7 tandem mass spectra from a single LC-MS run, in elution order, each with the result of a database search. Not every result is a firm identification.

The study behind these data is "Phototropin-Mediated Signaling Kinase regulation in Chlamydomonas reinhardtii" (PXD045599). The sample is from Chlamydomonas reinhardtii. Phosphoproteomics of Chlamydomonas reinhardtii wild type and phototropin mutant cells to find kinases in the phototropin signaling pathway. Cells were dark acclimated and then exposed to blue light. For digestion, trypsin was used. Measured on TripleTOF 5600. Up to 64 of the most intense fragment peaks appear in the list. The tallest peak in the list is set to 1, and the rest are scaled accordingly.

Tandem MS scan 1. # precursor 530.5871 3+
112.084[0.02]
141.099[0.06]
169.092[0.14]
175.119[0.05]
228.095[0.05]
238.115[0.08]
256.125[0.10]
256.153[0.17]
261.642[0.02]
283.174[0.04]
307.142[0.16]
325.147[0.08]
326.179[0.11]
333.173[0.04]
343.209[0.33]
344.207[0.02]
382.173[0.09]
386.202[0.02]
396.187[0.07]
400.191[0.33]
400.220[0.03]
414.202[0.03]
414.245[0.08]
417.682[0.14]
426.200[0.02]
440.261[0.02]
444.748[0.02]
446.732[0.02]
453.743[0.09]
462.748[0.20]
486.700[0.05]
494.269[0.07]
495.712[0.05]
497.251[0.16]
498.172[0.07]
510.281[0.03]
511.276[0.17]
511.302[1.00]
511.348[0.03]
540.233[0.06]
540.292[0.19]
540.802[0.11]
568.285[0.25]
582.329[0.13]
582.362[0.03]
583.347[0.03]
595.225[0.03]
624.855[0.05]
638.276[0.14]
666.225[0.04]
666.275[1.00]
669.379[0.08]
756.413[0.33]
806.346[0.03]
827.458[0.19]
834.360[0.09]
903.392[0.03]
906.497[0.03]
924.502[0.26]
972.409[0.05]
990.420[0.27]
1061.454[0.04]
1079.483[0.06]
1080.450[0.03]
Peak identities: y5+ 511.302 | b4-H3PO4+ 400.191 | y3+ 343.209 | y8+ 756.413 | b10-H2O+ 990.420 | y10+ 924.502 | b6-H3PO4+ 568.285 | y10++ 462.748 | y5++ 256.153 | b5-H3PO4+ 497.251 | b8++ 417.682 | y6+ 582.329 | y3-NH3+ 326.179 | y10-H2O++ 453.743 | b8+ 834.360 | y7+ 669.379 | y4+ 414.245 | y5-NH3+ 494.269 | b4+ 498.172 | b11++ 540.233 | y1+ 175.119 | b10-H2O++ 495.712 | b7-H3PO4++ 333.173 | b11-H2O+ 1061.454 | int PASSA 414.202 | y10-H2O+ 906.497 | b5+ 595.225
Proposed peptide: RSSS(ph)PAPASSAPAPAR - 0.50; RSS(ph)SPAPASSAPAPAR - 0.25; RS(ph)SSPAPASSAPAPAR - 0.20

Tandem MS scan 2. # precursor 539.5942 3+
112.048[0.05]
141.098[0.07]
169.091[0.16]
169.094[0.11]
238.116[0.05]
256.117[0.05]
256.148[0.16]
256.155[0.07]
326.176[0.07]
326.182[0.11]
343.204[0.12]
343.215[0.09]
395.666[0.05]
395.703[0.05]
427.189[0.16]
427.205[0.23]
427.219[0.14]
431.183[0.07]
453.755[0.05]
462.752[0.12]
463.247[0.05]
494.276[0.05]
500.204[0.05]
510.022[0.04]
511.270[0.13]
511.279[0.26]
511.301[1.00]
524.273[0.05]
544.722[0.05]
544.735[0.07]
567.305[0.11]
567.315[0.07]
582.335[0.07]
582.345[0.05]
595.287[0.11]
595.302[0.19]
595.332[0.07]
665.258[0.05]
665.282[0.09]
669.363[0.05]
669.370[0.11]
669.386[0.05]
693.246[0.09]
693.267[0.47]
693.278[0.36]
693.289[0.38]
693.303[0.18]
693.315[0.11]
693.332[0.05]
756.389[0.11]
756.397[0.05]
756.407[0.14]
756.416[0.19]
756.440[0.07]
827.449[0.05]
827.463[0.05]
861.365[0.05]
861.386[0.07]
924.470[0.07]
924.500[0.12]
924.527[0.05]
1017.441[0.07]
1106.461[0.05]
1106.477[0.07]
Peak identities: y5+ 511.301 | b6+ 693.267 | b4-H3PO4+ 427.205 | b6-H3PO4+ 595.302 | y3+ 343.204 | y10++ 462.752 | y10+ 924.500 | y3-NH3+ 326.182 | y7+ 669.370 | a6+ 665.282 | y5++ 256.155 | b8++ 431.183 | b11-H2O++ 544.735 | y6+ 582.335 | b7++ 395.666 | y5-NH3+ 494.276 | y8+ 756.397 | y9+ 827.449 | b8+ 861.365 | b11+ 1106.461
Proposed peptide: RSNS(ph)PAPASSAPAPAR - 0.85; RS(ph)NSPAPASSAPAPAR - 0.10

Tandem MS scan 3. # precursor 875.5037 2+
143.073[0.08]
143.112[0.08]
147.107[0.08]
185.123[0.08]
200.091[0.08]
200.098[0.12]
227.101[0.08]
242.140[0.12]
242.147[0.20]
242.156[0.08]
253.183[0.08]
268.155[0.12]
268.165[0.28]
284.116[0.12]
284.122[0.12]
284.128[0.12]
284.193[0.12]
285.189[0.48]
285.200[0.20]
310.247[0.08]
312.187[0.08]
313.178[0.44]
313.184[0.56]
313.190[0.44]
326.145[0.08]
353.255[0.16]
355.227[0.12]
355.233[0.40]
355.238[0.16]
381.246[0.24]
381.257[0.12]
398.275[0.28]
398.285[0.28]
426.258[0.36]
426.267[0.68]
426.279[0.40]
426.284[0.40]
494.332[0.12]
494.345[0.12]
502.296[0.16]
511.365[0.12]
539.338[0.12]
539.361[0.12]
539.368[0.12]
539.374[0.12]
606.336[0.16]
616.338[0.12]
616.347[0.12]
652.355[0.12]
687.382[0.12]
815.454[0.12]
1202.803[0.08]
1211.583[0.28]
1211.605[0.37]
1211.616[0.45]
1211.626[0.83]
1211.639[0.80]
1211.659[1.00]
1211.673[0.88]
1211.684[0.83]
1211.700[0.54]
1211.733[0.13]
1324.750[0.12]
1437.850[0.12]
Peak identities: y12+ 1211.639 | b5+ 426.267 | b4+ 313.184 | a4+ 285.189 | a5+ 398.275 | y5+ 502.296 | b6+ 539.361 | y6+ 616.338 | y7+ 687.382
Proposed peptide: AAGILIPEGLQANGANIK - 0.85

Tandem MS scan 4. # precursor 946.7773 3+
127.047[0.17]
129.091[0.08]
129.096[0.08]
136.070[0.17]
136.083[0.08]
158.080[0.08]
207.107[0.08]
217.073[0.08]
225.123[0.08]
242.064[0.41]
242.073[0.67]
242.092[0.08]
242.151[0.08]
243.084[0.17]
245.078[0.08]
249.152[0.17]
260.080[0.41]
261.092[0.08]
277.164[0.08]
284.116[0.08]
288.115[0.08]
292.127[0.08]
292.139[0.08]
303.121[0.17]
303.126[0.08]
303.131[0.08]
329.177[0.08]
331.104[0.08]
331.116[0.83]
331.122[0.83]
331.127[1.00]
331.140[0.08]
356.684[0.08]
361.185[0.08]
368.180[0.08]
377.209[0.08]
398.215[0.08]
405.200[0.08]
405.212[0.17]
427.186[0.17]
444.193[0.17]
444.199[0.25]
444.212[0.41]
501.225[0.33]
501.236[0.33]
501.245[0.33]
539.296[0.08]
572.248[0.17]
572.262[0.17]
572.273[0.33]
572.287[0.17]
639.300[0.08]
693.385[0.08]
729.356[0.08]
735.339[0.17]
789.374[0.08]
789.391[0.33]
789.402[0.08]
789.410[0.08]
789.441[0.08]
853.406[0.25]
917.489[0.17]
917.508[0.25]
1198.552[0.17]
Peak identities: b3+ 331.127 | b4+ 444.212 | b5+ 501.236 | b6+ 572.273 | y7-CH4SO+ 789.391 | b7+ 735.339 | y8-CH4SO+ 917.489 | int ALG 242.151 | a3+ 303.131 | y3+ 361.185
Proposed peptide: (carb)-TDALGAYLLTSDADEYDKPFM(ox)TGER - 0.40

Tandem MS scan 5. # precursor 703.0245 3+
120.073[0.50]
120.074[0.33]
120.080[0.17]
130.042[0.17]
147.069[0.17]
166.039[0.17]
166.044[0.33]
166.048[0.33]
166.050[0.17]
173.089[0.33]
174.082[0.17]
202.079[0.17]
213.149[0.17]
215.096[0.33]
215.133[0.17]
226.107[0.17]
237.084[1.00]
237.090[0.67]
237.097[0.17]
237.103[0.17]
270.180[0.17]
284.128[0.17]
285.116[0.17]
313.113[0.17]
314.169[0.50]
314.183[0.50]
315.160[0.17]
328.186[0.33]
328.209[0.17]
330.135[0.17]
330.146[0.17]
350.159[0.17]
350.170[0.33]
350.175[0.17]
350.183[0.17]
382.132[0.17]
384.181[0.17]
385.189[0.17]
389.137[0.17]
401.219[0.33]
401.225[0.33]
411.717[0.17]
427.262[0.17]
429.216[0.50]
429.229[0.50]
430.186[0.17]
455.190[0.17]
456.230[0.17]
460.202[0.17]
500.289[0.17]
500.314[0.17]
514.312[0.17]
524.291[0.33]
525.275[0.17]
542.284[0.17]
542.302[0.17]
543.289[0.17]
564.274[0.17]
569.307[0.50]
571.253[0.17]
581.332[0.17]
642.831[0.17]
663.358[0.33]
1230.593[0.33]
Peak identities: y2+ 237.090 | b5+ 429.216 | a5+ 401.219 | b6-H2O+ 524.291 | y6+ 663.358 | b13+ 1230.593 | immonium F 120.080 | b2+ 202.079 | b4-NH3+ 313.113 | b4+ 330.146 | y3+ 350.175 | b6-NH3+ 525.275 | b6+ 542.302 | y5+ 564.274
Proposed peptide: NSAGVISNDPAGFTIVDVLAM(ox) - 0.90

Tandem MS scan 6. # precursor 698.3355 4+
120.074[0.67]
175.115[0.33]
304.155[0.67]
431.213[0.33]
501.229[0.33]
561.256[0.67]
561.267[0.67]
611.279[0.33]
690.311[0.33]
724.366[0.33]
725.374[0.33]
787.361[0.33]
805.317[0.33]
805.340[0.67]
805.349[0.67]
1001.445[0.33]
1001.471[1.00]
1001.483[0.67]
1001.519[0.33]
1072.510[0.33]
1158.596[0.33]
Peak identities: y5+ 561.267 | y7+ 805.340 | y9++ 501.229 | b7-H2O+ 611.279 | y6+ 690.311 | b8-H2O+ 724.366 | y9+ 1001.445 | y10+ 1072.510
Proposed peptide: SANGDLALMDAVLEGFNAPVDEGAEER - 0.60

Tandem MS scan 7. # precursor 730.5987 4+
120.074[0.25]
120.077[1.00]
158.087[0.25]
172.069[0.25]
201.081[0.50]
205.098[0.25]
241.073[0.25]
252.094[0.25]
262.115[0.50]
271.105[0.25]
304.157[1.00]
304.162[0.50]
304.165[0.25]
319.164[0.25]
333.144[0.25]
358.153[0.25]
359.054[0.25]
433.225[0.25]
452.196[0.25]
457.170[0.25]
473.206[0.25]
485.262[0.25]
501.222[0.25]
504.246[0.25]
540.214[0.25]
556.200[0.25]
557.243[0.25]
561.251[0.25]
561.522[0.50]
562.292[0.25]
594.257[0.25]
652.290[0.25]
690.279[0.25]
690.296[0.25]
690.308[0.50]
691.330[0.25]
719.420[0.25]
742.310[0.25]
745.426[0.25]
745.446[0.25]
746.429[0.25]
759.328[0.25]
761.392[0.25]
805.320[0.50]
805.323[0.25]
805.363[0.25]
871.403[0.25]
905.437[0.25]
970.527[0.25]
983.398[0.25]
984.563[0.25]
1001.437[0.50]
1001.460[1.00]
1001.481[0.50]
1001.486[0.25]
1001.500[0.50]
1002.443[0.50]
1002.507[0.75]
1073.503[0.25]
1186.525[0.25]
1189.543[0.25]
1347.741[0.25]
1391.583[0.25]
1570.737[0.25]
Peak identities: y9+ 1001.460 | y2+ 304.162 | y6+ 690.308 | b10+ 1002.443 | y9++ 501.222 | y4+ 504.246 | b6-H2O+ 556.200 | y5+ 561.251 | y7+ 805.323 | b9+ 871.403 | y11+ 1186.525
Proposed peptide: ESANGDLALMDAVLEGFNAPVDEGAEER - 0.90